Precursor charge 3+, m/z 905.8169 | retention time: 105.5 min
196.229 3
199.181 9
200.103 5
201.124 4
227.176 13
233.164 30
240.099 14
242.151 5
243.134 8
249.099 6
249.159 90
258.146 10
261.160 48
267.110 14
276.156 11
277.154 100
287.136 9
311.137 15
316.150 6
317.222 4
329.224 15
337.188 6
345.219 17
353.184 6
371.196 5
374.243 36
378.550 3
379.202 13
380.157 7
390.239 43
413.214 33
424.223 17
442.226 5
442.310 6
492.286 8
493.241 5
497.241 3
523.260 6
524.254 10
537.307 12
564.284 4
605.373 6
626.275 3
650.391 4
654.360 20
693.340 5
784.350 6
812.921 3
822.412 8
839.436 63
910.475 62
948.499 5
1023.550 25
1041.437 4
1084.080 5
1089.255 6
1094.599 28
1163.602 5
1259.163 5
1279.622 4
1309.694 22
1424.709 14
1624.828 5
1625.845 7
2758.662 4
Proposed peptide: YLLFLLEQASIDSQALAGQLQHEK
Confidence: firm
Mods: none
Elemental formula: C123H195N31O38
Calculated mass: 2714.4279 Da
Share of listed intensity explained: 79%
Precursor neutral mass: 2714.429 Da
Peaks accounted for:
ion	m/z
internal LL-CO	199.18
internal QA	200.10
internal SI	201.12
internal LL	227.18
internal LF-CO	233.16
internal QL	242.15
internal LE	243.13
internal HE-H2O	249.10
a2	249.16
y2-H2O	258.15
internal LF	261.16
internal HE	267.11
y2	276.16
b2	277.15
internal QAS	287.14
internal SID	316.15
internal LLF	374.24
b3	390.24
y3	413.21
y4-H2O	523.26
y4-NH3	524.25
b4	537.31
b5	650.39
y5	654.36
y15^2+	812.92
y7-NH3	822.41
y7	839.44
y8	910.48
y9	1023.55
y10	1094.60
y21^2+	1163.60
y12	1309.69
y13	1424.71
y15	1624.83
y15 isotope	1625.85

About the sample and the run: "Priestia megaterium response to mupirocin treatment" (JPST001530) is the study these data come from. Biological source: Priestia megaterium NBRC 15308 = ATCC 14581. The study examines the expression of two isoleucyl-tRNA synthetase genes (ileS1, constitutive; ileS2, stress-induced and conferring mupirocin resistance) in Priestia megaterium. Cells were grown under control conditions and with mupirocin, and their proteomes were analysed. The sample: strain: NBRC 15308 (ATCC 14581). Protease: trypsin. Measured on Q Exactive.